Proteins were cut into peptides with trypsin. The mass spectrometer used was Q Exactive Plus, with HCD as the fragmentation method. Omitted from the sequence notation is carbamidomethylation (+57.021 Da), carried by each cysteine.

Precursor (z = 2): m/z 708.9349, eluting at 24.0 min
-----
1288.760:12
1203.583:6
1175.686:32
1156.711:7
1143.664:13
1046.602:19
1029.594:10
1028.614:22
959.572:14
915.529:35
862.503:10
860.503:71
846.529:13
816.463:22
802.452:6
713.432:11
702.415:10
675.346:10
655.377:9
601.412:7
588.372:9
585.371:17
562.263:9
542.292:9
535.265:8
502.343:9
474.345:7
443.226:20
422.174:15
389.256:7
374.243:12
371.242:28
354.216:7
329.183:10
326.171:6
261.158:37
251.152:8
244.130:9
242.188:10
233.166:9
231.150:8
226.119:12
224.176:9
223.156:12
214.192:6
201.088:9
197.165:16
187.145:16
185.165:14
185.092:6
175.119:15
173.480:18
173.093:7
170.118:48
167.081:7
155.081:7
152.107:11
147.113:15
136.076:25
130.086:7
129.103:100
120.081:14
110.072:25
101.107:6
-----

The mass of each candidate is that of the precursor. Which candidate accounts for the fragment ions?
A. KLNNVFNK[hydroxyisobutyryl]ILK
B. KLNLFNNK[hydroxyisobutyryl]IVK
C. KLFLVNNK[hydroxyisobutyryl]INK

(C)
Matches among the b and y ions: 4 for A, 4 for B and 15 for C.

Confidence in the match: 90%
Peak identities: y1 = 147.113; y2 = 261.158; y3 = 374.243; y4 = 588.372; y5 = 702.415; y6 = 816.463; y7 = 915.529; y8 = 1028.614; y9 = 1175.686; y10 = 1288.760; b2 = 242.188; b3 = 389.256; b4 = 502.343; b5 = 601.412; b9 = 1156.711; y1-H2O = 129.103; y1-NH3 = 130.086; y2-NH3 = 244.130; b2-H2O = 224.176; b3-H2O = 371.242; a1 = 101.107; a2 = 214.192; a4 = 474.345; int(NNK[hydroxyisobutyryl]) = 443.226; int(VNNK[hydroxyisobutyryl]) = 542.292; imm(F) = 120.081